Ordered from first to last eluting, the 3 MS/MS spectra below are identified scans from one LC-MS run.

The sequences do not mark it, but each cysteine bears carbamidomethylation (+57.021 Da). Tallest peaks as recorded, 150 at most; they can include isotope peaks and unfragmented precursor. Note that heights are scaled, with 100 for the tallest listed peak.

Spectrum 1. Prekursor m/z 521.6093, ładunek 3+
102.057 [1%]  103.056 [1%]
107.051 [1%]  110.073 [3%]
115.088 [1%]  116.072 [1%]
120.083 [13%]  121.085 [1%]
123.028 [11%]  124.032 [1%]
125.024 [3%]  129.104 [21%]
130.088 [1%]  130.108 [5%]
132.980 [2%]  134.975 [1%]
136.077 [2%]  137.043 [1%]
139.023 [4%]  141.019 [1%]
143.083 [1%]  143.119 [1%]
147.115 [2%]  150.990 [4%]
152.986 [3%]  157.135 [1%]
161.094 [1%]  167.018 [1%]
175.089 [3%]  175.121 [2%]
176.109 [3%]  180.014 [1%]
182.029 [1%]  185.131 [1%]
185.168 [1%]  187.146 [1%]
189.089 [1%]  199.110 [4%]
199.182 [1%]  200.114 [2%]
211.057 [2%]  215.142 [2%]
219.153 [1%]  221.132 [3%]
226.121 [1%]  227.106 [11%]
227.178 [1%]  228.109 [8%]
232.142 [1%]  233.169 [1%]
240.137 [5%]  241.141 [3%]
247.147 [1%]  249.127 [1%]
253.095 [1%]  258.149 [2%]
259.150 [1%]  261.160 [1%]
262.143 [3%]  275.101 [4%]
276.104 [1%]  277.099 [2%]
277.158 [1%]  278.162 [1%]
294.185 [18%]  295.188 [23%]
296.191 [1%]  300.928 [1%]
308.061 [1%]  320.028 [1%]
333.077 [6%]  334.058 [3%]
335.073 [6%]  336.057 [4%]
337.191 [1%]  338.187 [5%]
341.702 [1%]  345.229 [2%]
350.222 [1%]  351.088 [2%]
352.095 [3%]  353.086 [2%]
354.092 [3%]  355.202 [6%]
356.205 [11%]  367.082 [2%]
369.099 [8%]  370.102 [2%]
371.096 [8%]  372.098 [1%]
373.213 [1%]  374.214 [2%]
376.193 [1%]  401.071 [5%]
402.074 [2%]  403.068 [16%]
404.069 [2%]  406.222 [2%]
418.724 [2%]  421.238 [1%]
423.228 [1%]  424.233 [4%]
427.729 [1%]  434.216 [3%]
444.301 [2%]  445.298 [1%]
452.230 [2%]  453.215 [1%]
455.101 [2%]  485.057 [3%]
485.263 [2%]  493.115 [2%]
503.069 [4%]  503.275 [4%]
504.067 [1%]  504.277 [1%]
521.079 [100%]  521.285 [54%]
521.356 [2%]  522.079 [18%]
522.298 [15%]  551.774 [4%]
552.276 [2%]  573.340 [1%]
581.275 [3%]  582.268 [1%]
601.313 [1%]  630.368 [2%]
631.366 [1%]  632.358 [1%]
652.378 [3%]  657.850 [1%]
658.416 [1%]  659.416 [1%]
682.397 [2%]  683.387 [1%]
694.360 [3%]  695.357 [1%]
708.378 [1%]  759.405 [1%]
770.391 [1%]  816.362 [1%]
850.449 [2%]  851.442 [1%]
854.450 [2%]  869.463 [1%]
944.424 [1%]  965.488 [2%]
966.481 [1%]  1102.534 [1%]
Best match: FTLVHN[Deamidated]GVIENYR (confidence 90%)
Peak identities:
mz,ion
175.12,y_1
338.19,y_2
452.23,y_3
581.28,y_4
694.36,y_5
850.45,y_7
965.49,y_8
1102.53,y_9
551.77,y_9++
601.31,y_10++
657.85,y_11++
708.38,y_12++
249.13,b_2
770.39,b_7
869.46,b_8
221.13,a_2
102.06,imm(E)
110.07,imm(H)
120.08,imm(F)
136.08,imm(Y)
121.09,imm(F) 13C
552.28,y_9++ 13C
695.36,y_5 13C

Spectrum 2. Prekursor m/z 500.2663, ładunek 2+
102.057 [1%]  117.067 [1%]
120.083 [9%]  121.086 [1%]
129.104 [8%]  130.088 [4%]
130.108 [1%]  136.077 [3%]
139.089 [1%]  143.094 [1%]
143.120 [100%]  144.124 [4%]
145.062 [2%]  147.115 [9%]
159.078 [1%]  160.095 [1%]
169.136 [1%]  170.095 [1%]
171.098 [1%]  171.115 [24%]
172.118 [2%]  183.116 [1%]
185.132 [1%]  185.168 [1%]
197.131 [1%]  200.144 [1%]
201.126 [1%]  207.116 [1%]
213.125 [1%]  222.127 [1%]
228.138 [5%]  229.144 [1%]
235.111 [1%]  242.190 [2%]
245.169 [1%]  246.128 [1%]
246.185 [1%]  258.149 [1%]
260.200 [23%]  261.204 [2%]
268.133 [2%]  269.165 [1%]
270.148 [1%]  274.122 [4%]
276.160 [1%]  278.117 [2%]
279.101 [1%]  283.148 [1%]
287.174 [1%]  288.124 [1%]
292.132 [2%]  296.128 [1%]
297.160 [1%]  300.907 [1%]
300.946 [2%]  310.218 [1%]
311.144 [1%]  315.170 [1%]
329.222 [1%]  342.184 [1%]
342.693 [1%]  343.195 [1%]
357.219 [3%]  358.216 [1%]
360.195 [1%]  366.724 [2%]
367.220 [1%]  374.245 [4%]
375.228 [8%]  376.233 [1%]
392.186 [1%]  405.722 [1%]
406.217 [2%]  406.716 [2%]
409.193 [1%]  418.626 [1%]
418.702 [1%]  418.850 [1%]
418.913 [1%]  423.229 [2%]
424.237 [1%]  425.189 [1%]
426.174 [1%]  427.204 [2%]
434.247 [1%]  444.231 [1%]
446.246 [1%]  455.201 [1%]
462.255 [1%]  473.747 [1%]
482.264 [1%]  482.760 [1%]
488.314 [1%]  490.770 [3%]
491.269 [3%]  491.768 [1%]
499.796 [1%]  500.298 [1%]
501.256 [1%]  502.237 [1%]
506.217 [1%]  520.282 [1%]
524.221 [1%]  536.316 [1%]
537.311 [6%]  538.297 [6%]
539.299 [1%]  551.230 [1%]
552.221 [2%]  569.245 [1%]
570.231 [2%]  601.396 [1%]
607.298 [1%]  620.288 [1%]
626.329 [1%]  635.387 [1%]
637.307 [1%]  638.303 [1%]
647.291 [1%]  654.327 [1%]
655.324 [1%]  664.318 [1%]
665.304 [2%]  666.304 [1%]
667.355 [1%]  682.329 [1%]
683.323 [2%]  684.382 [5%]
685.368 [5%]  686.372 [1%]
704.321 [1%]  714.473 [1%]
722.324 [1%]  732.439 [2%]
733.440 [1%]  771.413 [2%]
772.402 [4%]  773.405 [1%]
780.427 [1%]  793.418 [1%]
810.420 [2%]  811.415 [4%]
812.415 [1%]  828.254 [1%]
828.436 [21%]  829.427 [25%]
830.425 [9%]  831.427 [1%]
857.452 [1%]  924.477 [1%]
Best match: GLGSFYN[Deamidated]LK (confidence 85%) or GLGSFYNLK as its M+1 isotope (confidence 10%)
Peak identities, assuming the first:
mz,ion
147.12,y_1
260.20,y_2
375.23,y_3
538.30,y_4
685.37,y_5
772.40,y_6
829.43,y_7
171.12,b_2
228.14,b_3
315.17,b_4
129.10,y_1-H2O
130.09,y_1-NH3
242.19,y_2-H2O
357.22,y_3-H2O
520.28,y_4-H2O
811.42,y_7-H2O
297.16,b_4-H2O
444.23,b_5-H2O
607.30,b_6-H2O
722.32,b_7-H2O
143.12,a_2
200.14,a_3
287.17,a_4
117.07,int. GS-CO
145.06,int. GS
207.12,int. SF-CO
235.11,int. SF
258.15,int. LGS
274.12,int. GSF-H2O
279.10,int. YN[Deamidated]
283.15,int. FY-CO
292.13,int. GSF
311.14,int. FY
392.19,int. YN[Deamidated]L
426.17,int. FYN[Deamidated]
455.20,int. GSFY
120.08,imm(F)
136.08,imm(Y)
121.09,imm(F) 13C
130.11,y_1-H2O 13C
144.12,a_2 13C
172.12,b_2 13C
229.14,b_3 13C
261.20,y_2 13C
376.23,y_3 13C
539.30,y_4 13C
686.37,y_5 13C
773.41,y_6 13C
812.42,y_7-H2O 13C
830.43,y_7 13C
831.43,y_7 13C2

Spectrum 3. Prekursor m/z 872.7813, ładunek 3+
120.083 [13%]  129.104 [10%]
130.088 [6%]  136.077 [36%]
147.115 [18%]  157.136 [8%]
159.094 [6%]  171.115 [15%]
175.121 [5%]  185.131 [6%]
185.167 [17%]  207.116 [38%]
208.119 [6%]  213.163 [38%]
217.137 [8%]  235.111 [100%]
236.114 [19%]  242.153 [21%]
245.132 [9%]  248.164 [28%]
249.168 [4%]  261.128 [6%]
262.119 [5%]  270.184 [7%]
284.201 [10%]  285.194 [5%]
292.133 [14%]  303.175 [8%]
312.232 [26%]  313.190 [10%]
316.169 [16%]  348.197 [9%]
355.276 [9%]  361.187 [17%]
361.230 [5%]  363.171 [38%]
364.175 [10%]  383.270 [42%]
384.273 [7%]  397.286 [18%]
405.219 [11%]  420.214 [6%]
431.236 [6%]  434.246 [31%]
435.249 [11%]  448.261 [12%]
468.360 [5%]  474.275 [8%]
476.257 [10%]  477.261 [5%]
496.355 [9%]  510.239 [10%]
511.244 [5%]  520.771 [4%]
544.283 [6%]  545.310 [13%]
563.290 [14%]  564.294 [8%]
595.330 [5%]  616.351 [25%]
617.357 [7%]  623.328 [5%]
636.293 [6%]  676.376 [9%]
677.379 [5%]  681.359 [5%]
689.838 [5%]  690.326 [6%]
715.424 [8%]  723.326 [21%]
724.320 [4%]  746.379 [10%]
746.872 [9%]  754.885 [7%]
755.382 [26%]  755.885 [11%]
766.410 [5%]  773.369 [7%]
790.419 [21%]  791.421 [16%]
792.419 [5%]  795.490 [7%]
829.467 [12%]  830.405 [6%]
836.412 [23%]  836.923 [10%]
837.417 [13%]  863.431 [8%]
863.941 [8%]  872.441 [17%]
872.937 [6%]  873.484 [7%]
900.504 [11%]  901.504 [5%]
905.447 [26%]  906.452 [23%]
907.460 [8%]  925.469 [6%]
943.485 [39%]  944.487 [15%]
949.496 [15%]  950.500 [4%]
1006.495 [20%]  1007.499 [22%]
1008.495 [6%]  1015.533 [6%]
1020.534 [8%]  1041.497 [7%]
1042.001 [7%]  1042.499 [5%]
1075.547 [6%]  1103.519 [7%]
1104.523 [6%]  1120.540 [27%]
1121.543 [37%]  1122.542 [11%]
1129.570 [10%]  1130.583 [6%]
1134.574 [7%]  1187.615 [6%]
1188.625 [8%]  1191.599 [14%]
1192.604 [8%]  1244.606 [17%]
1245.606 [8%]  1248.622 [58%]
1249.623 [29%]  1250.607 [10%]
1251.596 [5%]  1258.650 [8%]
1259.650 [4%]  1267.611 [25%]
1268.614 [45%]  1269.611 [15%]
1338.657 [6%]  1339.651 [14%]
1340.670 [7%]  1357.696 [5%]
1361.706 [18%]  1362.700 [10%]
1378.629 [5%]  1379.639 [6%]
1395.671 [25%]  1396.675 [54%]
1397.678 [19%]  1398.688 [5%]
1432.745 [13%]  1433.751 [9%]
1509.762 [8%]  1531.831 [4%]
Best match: KDIEEGTGIPFAIDNDANVAALGER as its M+1 isotope (confidence 99%)
Peak identities:
mz,ion
175.12,y_1
361.19,y_3
474.28,y_4
545.31,y_5
616.35,y_6
715.42,y_7
829.47,y_8
900.50,y_9
1015.53,y_10
1129.57,y_11
1244.61,y_12
1357.70,y_13
773.37,b_7
830.41,b_8
943.49,b_9
520.77,b_10++
1187.62,b_11
1258.65,b_12
1121.54,y_22-NH3++
925.47,b_9-H2O
120.08,imm(F)
617.36,y_6 13C
901.50,y_9 13C
944.49,b_9 13C
1188.63,b_11 13C
1245.61,y_12 13C
1259.65,b_12 13C

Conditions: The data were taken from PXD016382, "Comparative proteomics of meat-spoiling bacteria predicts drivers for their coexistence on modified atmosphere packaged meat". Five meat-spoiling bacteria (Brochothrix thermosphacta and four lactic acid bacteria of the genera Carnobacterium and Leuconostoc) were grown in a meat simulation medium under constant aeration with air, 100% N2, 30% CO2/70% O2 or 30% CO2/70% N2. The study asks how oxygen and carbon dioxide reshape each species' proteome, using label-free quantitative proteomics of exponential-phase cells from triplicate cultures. Recorded for this sample: material: bacterial cells; medium: meat simulation medium; time: exponential growth phase. Cleavage enzyme: trypsin. The fragmentation method was HCD, and the measurements were made on Q Exactive HF-X.